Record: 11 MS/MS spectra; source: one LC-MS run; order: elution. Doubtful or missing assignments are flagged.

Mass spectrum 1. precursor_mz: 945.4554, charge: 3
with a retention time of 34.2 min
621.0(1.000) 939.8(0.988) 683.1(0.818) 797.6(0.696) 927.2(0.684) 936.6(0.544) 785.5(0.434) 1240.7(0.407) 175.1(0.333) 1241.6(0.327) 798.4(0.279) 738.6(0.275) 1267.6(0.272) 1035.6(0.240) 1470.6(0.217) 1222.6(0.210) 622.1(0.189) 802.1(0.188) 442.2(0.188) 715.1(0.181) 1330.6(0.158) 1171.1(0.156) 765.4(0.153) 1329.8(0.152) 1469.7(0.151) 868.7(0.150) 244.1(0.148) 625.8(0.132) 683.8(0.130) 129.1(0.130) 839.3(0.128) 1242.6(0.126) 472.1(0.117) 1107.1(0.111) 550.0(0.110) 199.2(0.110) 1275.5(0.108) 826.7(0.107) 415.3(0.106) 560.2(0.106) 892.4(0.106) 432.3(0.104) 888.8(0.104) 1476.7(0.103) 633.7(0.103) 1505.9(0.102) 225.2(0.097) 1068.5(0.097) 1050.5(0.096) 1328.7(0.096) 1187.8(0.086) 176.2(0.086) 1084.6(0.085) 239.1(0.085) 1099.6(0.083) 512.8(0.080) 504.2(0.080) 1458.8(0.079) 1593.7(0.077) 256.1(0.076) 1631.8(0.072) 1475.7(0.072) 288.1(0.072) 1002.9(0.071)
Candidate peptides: none found

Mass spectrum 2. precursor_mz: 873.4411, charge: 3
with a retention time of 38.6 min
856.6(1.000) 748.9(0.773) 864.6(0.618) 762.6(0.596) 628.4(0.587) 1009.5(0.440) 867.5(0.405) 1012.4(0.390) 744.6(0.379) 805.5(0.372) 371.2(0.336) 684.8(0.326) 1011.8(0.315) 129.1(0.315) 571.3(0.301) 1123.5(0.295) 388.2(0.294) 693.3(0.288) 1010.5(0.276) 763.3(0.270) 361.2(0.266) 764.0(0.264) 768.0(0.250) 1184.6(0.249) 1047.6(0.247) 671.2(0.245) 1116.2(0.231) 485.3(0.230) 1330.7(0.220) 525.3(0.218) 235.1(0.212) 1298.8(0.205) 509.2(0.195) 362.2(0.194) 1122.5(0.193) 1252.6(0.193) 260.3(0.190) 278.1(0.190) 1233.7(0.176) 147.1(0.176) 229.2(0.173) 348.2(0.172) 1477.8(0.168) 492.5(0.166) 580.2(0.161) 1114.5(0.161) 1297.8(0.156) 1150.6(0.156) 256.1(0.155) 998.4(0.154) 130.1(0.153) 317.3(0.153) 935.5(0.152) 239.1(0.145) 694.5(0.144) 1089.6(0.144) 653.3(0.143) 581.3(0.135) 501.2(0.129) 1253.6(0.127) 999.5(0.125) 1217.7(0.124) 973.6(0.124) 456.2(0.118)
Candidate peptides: {"VRN[+0.9840]NEFNHENLQLGINEAHALGK": "low", "VRNN[+0.9840]EFNHENLQLGINEAHALGK": "very low"}
These differ only in where the modification sits.
Peak labels for the leading candidate:
* 748.9 = b12^2+
* 628.4 = b10^2+
* 1009.5 = y10
* 867.5 = precursor-H2O^3+
* 1012.4 = b8
* 744.6 = b19^3+
* 805.5 = b13^2+
* 371.2 = b3
* 684.8 = b11^2+
* 1011.8 = b17^2+
* 571.3 = b9^2+
* 1123.5 = b9-H2O
* 388.2 = y4
* 1010.5 = y10 iso1
* 1047.6 = b18^2+
* 1116.2 = b19^2+
* 485.3 = b4
* 525.3 = y5
* 1122.5 = y11
* 147.1 = y1
* 1477.8 = y14
* 256.1 = b2
* 317.3 = y3
* 935.5 = y9-NH3
* 239.1 = b2-NH3

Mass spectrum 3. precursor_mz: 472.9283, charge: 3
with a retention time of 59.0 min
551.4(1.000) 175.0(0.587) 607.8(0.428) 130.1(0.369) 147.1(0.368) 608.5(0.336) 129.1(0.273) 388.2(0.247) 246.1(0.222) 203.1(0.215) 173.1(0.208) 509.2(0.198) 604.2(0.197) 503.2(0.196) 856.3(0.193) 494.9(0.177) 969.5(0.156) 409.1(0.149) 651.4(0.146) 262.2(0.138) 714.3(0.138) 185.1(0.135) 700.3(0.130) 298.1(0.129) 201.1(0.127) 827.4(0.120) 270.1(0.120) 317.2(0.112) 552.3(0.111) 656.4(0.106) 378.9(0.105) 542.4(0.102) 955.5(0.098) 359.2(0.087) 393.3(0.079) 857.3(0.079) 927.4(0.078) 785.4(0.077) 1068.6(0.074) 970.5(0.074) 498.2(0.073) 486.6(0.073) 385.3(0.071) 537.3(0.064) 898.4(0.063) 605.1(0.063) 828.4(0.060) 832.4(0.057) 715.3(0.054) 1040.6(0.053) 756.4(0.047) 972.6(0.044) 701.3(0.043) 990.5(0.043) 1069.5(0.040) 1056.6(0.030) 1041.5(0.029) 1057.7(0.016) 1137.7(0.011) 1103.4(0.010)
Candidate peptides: {"DSIIRDLTDAAVK": "very high"}
Peak labels:
* 551.4 = y10^2+
* 175.0 = a2
* 607.8 = y11^2+
* 130.1 = y1-NH3
* 147.1 = y1
* 129.1 = y1-H2O
* 388.2 = y4
* 246.1 = y2
* 203.1 = b2
* 604.2 = y6
* 503.2 = y5
* 494.9 = y9^2+
* 651.4 = y12^2+
* 185.1 = b2-H2O
* 700.3 = b6
* 298.1 = b3-H2O
* 317.2 = y3
* 359.2 = y7^2+
* 605.1 = y6 iso1
* 832.4 = y8
* 701.3 = b6 iso1

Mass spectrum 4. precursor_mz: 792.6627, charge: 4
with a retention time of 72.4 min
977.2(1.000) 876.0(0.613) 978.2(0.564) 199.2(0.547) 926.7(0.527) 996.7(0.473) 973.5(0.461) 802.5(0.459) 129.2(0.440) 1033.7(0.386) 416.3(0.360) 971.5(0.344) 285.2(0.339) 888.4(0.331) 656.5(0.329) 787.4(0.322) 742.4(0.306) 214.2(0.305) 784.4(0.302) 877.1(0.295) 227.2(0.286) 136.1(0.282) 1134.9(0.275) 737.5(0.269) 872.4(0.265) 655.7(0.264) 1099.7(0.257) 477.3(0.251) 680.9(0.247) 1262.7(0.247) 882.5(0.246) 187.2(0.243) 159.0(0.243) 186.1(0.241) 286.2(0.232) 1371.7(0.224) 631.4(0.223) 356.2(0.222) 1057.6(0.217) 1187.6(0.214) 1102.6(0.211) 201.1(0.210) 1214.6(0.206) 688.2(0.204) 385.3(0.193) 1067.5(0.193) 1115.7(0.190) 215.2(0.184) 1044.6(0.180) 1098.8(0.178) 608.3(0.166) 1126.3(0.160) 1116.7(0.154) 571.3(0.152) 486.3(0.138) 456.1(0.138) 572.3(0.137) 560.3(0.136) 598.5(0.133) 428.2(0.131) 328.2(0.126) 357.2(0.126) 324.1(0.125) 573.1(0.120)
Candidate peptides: {"LLEAK[+43.0058]NSTAMLTTFNEVNMKPIM[+15.9949]DLRK": "low", "LLEAK[+43.0058]NSTAMLTTFNEVNM[+15.9949]KPIMDLRK": "very low"}
These differ only in where the modification sits.
Peak labels for the leading candidate:
* 977.2 = y16^2+
* 876.0 = y14^2+
* 199.2 = a2
* 926.7 = y15^2+
* 802.5 = y13^2+
* 129.2 = y1-H2O
* 1033.7 = y17^2+
* 416.3 = y3
* 971.5 = b9
* 285.2 = y2-H2O
* 888.4 = y7
* 214.2 = b4^2+
* 227.2 = b2
* 1134.9 = y19^2+
* 872.4 = a8
* 680.9 = y11^2+
* 882.5 = b8-H2O
* 631.4 = y10^2+
* 356.2 = b3
* 1187.6 = a11
* 1102.6 = b10
* 1067.5 = b19-H2O^2+
* 608.3 = b11^2+
* 486.3 = b9^2+
* 598.5 = b5
* 328.2 = a3

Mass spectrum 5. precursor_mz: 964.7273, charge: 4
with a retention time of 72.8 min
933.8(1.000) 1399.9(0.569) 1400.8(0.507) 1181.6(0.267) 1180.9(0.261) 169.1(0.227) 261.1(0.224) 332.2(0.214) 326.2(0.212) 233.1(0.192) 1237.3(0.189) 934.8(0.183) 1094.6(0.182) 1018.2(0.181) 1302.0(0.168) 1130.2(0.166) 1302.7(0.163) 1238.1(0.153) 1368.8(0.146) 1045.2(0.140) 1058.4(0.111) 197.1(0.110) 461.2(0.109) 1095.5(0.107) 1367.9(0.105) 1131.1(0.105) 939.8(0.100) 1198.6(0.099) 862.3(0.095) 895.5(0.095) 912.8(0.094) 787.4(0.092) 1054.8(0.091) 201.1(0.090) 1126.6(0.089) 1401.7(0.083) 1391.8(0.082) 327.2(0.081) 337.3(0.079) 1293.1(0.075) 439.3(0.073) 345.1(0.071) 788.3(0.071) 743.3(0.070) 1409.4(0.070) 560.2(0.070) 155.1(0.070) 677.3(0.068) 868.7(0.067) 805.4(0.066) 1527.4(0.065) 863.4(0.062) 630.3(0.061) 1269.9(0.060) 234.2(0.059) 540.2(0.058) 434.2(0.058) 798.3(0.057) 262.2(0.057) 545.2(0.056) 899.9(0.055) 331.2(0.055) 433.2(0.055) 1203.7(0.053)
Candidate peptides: {"FLAETDQGPVPVEITAVED[-18.0106]DHVVVDGNHM[+15.9949]LAGQNLK": "very low", "FLAETDQGPVPVEITAVEDD[-18.0106]HVVVDGNHM[+15.9949]LAGQNLK": "very low", "FLAETDQGPVPVEITAVEDDHVVVD[-18.0106]GNHM[+15.9949]LAGQNLK": "very low"}
These differ only in where the modification sits.
Peak labels for the leading candidate:
* 933.8 = y26^3+
* 1399.9 = y26^2+
* 1181.6 = y11-NH3
* 1180.9 = y22^2+
* 261.1 = b2
* 332.2 = b3
* 233.1 = a2
* 1094.6 = y20^2+
* 1018.2 = y29^3+
* 1302.0 = y24^2+
* 1130.2 = y21^2+
* 1045.2 = y19^2+
* 1058.4 = b10
* 461.2 = b4
* 1198.6 = y11
* 862.3 = b8
* 787.4 = y22^3+ or b7-H2O
* 1054.8 = b20^2+ or y30-H2O^3+
* 743.3 = y7
* 677.3 = b6
* 805.4 = b7
* 863.4 = b8 iso1
* 630.3 = y6
* 433.2 = a4

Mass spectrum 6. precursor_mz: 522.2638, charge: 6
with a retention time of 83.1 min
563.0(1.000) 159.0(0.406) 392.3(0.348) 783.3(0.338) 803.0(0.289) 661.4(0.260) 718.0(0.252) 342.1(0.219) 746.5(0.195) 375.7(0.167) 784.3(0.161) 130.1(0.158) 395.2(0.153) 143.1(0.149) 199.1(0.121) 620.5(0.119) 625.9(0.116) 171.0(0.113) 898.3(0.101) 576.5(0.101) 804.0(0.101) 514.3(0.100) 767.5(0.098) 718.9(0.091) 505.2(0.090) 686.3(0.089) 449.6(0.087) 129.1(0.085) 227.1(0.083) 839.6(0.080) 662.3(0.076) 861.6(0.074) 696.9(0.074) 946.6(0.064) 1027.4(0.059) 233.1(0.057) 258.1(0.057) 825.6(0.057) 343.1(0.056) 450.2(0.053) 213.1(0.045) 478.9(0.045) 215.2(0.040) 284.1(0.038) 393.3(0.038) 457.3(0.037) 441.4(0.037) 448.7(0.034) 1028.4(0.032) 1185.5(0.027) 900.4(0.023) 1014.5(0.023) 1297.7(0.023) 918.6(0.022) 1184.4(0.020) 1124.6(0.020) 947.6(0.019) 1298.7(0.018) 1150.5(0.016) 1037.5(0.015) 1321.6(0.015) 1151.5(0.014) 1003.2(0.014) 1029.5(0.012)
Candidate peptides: {"IGLAEEIRHMFHVAWVDPEDPYK[+27.9949]GYK": "low"}
Peak labels:
* 563.0 = y9^2+
* 159.0 = imm W
* 392.3 = y6^2+
* 783.3 = y6
* 803.0 = b14^2+
* 718.0 = b12^2+
* 784.3 = y6 iso1
* 130.1 = y1-NH3
* 143.1 = a2
* 620.5 = y10^2+
* 171.0 = b2
* 898.3 = y7
* 514.3 = y8^2+
* 767.5 = b13^2+
* 505.2 = y4-H2O
* 686.3 = y5
* 449.6 = y7^2+
* 129.1 = y1-H2O
* 1027.4 = y8
* 284.1 = b3
* 1028.4 = y8 iso1
* 1297.7 = b11
* 1124.6 = y9
* 1298.7 = b11 iso1
* 1150.5 = b10
* 1151.5 = b10 iso1

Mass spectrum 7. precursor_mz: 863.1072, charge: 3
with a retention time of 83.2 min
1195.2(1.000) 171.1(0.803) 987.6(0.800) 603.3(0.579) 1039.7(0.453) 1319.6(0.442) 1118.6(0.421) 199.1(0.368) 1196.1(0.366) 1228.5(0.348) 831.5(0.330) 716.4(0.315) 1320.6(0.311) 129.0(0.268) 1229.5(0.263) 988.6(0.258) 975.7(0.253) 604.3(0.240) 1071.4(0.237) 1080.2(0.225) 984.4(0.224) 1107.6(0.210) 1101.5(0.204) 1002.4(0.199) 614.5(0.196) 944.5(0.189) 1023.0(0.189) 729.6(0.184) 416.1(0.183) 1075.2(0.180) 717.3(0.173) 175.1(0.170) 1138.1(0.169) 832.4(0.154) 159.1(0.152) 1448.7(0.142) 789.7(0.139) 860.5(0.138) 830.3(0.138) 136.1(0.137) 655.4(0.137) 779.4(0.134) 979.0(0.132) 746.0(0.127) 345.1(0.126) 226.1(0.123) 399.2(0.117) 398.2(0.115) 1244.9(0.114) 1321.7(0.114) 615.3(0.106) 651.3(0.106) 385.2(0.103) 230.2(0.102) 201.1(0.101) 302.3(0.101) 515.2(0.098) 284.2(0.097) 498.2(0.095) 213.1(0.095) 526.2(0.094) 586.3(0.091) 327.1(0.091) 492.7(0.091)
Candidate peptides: {"VVNDN[+0.9840]APQTAKEPDYLDIPAFLR": "low", "VVN[+0.9840]DNAPQTAKEPDYLDIPAFLR": "low"}
These differ only in where the modification sits.
Peak labels for the leading candidate:
* 1195.2 = y21^2+
* 171.1 = a2
* 987.6 = y17^2+
* 603.3 = y5
* 1319.6 = y11
* 199.1 = b2
* 831.5 = y7
* 716.4 = y6
* 1320.6 = y11 iso1
* 604.3 = y5 iso1
* 984.4 = b18-NH3^2+ or b18-H2O^2+
* 1107.6 = y9
* 944.5 = y8
* 1023.0 = y18^2+
* 717.3 = y6 iso1
* 175.1 = y1
* 1138.1 = y20^2+
* 832.4 = y7 iso1
* 1448.7 = y12
* 830.3 = y22^3+
* 136.1 = imm Y
* 1244.9 = y22^2+
* 651.3 = y11-H2O^2+
* 302.3 = y5^2+
* 515.2 = a5
* 526.2 = b5-NH3 or y13^3+
* 586.3 = y5-NH3 or a6

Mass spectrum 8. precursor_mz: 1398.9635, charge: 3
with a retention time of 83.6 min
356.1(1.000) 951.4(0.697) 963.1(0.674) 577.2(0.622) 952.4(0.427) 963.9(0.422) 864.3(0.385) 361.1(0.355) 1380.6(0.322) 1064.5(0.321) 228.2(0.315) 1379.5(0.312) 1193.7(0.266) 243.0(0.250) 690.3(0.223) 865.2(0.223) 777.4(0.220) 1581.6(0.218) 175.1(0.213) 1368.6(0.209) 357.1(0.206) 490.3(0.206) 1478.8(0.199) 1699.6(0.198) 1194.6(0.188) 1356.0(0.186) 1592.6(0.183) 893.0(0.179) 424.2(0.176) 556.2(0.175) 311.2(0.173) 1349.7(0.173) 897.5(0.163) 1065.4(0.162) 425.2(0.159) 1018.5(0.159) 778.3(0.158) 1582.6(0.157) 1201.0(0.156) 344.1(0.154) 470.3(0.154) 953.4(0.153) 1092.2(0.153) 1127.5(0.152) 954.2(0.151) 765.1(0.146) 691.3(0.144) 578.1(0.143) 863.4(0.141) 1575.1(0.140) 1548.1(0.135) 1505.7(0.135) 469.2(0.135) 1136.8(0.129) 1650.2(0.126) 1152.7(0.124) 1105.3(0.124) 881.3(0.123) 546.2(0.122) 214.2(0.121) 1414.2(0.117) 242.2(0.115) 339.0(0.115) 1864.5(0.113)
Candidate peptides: {"LNQLSNQVDN[+0.9840]LRLADNDSDGSPMDSDGEELSSSISEWR": "low", "LNQLSNQVDNLRLADN[+0.9840]DSDGSPMDSDGEELSSSISEWR": "very low", "LNQLSNQVDNLRLADNDSDGSPMDSDGEELSSSISEWR as its M+1 isotope": "very low"}
Peak labels for the leading candidate:
* 356.1 = b3
* 951.4 = y8
* 963.1 = b17^2+ or y17^2+
* 577.2 = y4
* 952.4 = y8 iso1
* 864.3 = y7
* 361.1 = y2
* 1380.6 = y12 iso1
* 1064.5 = y9
* 228.2 = b2
* 1379.5 = y12
* 1193.7 = y22^2+ or y10
* 690.3 = y5
* 865.2 = y7 iso1
* 777.4 = y6
* 1581.6 = y14
* 175.1 = y1
* 357.1 = b3 iso1
* 490.3 = y3
* 1699.6 = y31^2+
* 1592.6 = y29^2+
* 556.2 = b5
* 897.5 = b8
* 1065.4 = y9 iso1
* 1582.6 = y14 iso1
* 344.1 = y2-NH3
* 1127.5 = b10
* 578.1 = y4 iso1
* 469.2 = b4

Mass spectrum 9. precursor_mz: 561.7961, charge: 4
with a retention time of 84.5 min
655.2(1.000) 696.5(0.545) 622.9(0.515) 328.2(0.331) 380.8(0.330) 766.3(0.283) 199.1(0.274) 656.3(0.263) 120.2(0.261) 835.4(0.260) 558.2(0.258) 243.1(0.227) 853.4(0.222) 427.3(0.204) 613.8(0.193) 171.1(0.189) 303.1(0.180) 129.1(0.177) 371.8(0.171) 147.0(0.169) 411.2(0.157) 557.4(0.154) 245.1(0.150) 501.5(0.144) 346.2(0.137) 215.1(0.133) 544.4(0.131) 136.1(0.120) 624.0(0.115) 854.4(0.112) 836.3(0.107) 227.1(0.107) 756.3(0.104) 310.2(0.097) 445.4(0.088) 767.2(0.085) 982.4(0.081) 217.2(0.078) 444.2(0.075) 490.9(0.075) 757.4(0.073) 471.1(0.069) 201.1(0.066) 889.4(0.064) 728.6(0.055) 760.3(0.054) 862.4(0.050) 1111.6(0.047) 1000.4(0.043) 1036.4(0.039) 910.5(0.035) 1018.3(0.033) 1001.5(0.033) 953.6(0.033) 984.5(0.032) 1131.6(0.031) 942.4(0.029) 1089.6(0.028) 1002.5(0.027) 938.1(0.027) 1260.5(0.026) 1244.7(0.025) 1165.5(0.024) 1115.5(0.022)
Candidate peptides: {"[+27.9949]-M[+15.9949]KTKLNELLEFPTPFTYK": "moderate", "M[+15.9949]KT[+27.9949]KLNELLEFPTPFTYK": "very low", "M[+15.9949]K[+27.9949]TKLNELLEFPTPFTYK": "very low"}
These differ only in where the modification sits.
Peak labels for the leading candidate:
* 655.2 = y5
* 696.5 = b11^2+
* 622.9 = b10^2+
* 328.2 = y5^2+
* 380.8 = b6^2+
* 656.3 = y5 iso1
* 558.2 = y4
* 853.4 = y7
* 427.3 = y7^2+
* 129.1 = y1-H2O
* 147.0 = y1
* 411.2 = y3
* 136.1 = imm Y
* 854.4 = y7 iso1
* 756.3 = y6
* 310.2 = y2
* 445.4 = b7^2+
* 982.4 = y8-H2O
* 889.4 = b7
* 760.3 = b6
* 1000.4 = y8
* 1001.5 = y8 iso1
* 984.5 = b8-H2O
* 1002.5 = b8
* 1244.7 = b10
* 1115.5 = b9

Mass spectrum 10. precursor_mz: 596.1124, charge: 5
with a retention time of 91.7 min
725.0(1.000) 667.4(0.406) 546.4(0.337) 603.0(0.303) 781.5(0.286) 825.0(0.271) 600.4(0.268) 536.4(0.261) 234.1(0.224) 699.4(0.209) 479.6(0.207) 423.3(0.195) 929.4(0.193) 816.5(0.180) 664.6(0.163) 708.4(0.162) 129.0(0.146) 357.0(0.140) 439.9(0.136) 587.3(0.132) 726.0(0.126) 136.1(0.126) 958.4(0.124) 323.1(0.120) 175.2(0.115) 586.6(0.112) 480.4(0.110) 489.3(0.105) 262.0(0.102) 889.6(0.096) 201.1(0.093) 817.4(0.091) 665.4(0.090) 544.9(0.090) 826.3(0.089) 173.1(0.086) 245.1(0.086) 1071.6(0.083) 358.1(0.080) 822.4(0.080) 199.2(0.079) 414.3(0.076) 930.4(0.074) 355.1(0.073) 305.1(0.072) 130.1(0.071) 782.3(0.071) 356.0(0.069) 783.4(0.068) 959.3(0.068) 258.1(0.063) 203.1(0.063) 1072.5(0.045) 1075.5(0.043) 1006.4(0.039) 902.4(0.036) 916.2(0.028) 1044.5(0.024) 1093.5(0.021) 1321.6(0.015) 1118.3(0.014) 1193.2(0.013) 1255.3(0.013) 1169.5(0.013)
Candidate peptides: {"ANHPRPGDIIQESLDELNVSLREFAR": "very high"}
Peak labels:
* 725.0 = y12^2+
* 667.4 = b18^3+ or y11^2+
* 546.4 = y9^2+
* 603.0 = y10^2+
* 781.5 = y13^2+
* 825.0 = y14^2+
* 600.4 = b11^2+
* 536.4 = b10^2+
* 699.4 = b13-H2O^2+
* 479.6 = b9^2+
* 423.3 = b8^2+
* 708.4 = b13^2+
* 439.9 = y7^2+
* 958.4 = b9
* 323.1 = b3
* 175.2 = y1
* 489.3 = y8^2+
* 889.6 = y15^2+
* 1071.6 = b10
* 822.4 = b15^2+
* 305.1 = b3-H2O
* 959.3 = b9 iso1
* 1072.5 = b10 iso1
* 1093.5 = b20^2+

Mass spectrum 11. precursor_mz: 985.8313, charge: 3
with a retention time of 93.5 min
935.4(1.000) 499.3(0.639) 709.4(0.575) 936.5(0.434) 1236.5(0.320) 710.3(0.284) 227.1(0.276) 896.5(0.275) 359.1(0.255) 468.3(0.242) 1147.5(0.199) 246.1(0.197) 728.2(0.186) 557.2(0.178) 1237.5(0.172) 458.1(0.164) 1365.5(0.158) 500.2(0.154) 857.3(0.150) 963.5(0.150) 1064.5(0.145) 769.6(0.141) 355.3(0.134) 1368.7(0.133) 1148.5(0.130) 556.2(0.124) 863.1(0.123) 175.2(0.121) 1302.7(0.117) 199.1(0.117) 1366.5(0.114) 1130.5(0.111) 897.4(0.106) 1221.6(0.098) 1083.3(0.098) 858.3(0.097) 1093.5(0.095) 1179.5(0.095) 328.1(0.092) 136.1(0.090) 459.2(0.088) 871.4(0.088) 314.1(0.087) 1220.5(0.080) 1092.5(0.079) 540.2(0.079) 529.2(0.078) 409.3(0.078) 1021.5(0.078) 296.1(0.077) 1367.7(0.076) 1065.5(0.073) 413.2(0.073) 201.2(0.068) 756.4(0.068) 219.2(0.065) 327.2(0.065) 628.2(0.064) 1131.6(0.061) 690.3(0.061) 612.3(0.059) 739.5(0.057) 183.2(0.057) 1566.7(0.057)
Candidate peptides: {"MNIVVAQDLYP[+15.9949]ESLEGDEPEPLPQVR as its M+1 isotope": "high"}
Peak labels:
* 935.4 = y8
* 499.3 = y4
* 709.4 = y6
* 936.5 = y8 iso1
* 1236.5 = y11
* 710.3 = y6 iso1
* 359.1 = b3
* 468.3 = y8^2+
* 1147.5 = b10
* 246.1 = b2
* 557.2 = b5
* 1237.5 = y11 iso1
* 458.1 = b4
* 1365.5 = y12
* 500.2 = y4 iso1
* 1064.5 = y9
* 355.3 = y6^2+
* 1148.5 = b10 iso1
* 175.2 = y1
* 1366.5 = y12 iso1
* 1130.5 = b10-NH3
* 1179.5 = y10
* 136.1 = imm Y
* 871.4 = b8
* 540.2 = b5-NH3
* 529.2 = a5
* 1065.5 = y9 iso1
* 756.4 = b7
* 628.2 = b6
* 1131.6 = b10-NH3 iso1
* 612.3 = y5

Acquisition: Protease for the digest: trypsin. Fragmentation was carried out by HCD, with Orbitrap Fusion as the instrument. Fragment masses are of low resolution, good to about 0.5 m/z.